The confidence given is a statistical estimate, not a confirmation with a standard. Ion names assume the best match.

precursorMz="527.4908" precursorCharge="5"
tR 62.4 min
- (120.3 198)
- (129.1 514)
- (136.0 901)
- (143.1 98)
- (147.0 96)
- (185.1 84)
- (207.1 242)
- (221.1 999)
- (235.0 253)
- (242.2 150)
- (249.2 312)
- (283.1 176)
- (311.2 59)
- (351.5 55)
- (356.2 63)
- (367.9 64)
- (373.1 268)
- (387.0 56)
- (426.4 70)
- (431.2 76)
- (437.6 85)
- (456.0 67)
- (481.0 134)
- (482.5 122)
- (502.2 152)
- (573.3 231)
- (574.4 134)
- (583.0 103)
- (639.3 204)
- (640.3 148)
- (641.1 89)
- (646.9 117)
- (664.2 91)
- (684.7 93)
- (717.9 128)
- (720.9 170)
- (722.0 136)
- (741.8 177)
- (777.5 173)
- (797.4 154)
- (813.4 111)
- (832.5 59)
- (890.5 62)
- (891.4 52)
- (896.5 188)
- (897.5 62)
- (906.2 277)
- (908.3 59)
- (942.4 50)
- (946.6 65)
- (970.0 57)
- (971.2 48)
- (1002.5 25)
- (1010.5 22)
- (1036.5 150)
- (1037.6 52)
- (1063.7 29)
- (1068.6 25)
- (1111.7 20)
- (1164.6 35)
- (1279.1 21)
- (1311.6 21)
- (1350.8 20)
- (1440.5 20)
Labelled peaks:
a2	221.1
imm Y	136.0
y1-H2O	129.1
b2	249.2
y15^2	906.2
y3	373.1
y10^2	639.3
imm F	120.3
y19^3	741.8
y12^2	777.5
y11^2	720.9
y8	1036.5
b4^2 or y4-H2O^2	242.2
y11^3	481.0
y18^3	717.9
y9^2	583.0
y1	147.0
y17^3	684.7
y5	664.2
y3-NH3	356.2
y7-H2O	890.5
y7	908.3
y16^2	970.0
y8 M+1	1037.6
y9	1164.6
b10-NH3	1063.7
Rank 1: TFYAVLKGTVLYLQKDEYKPEK [0.99]
PTMs: none; Chemical formula: C125H193N27O35; Backbone bonds with an ion: 15 of 21; Source protein: PH and SEC7 domain-containing protein 3 (Psd3, Q2PFD7); Position in protein: 803-824; Neutral mass: 2632.418 Da

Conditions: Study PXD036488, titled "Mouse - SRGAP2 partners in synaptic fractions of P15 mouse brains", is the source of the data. Organism of origin: Mus musculus. Conditions of this sample: strain: Swiss; material: brain synaptic membrane fraction; time: postnatal day 15; extract: co-immunoprecipitation, on-bead tryptic digest. Protein digestion was performed with trypsin. Spectra were acquired by HCD fragmentation; the instrument was Orbitrap Fusion. Fragment masses are of low resolution, good to about 0.5 m/z.